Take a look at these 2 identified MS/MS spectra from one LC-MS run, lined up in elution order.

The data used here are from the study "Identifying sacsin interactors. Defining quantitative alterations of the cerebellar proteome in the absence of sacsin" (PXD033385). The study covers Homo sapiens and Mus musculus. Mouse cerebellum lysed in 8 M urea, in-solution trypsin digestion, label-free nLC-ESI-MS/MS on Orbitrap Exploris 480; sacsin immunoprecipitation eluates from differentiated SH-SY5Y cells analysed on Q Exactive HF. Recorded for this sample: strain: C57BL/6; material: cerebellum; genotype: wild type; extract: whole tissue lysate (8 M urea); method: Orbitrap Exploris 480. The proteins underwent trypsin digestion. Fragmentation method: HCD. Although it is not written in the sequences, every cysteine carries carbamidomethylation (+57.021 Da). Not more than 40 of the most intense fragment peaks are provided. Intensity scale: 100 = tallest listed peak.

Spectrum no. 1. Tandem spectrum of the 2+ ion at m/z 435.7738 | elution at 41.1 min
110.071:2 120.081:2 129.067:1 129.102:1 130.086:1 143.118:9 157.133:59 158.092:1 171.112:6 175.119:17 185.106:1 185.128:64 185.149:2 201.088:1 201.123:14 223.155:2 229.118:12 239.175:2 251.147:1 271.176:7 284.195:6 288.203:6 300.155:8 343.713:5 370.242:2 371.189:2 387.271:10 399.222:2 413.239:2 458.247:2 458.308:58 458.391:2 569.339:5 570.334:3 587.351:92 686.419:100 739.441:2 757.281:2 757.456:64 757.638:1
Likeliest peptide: LAVEAVLR, 98%
Peaks accounted for: 686.419: y_6 | 587.351: y_5 | 757.456: y_7 | 185.128: b_2 | 157.133: a_2 | 458.308: y_4 | 175.119: y_1 | 201.123: int(VE-CO) | 229.118: int(VE) | 387.271: y_3 | 143.118: int(AV-CO) | 300.155: int(AVE) | 271.176: y_2-NH3 | 288.203: y_2 | 171.112: int(AV) | 284.195: b_3 | 569.339: y_5-H2O | 343.713: y_6²⁺ | 739.441: y_7-H2O | 413.239: b_4 | 399.222: int(VEAV) | 370.242: y_3-NH3 | 158.092: y_1-NH3 | 201.088: int(EA)

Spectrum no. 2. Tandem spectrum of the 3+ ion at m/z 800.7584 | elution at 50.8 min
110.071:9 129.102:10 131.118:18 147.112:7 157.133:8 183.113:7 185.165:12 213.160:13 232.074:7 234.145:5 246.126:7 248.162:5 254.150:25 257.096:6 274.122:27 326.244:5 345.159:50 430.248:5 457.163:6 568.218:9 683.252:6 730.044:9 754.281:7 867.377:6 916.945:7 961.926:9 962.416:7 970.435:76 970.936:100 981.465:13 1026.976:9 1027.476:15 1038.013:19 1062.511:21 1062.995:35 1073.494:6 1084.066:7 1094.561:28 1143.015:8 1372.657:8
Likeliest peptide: LVIIEGDLERTEERAELAESK, 90%
Peaks accounted for: 1094.561: y_19²⁺ | 1038.013: y_18²⁺ | 981.465: y_17²⁺ | 213.160: b_2 | 185.165: a_2 | 129.102: y_1-H2O | 730.044: y_19³⁺ | 916.945: y_16²⁺ | 1084.066: b_19²⁺ | 147.112: y_1 | 234.145: y_2 | 326.244: b_3
Looks chimeric with: LCAIPNLRENYGELADCCTK, charge 3, m/z 799.70; its peaks: 248.162: y_2 | 274.122: b_2 | 345.159: b_3 | 568.218: y_4 | 683.252: y_5 | 754.281: y_6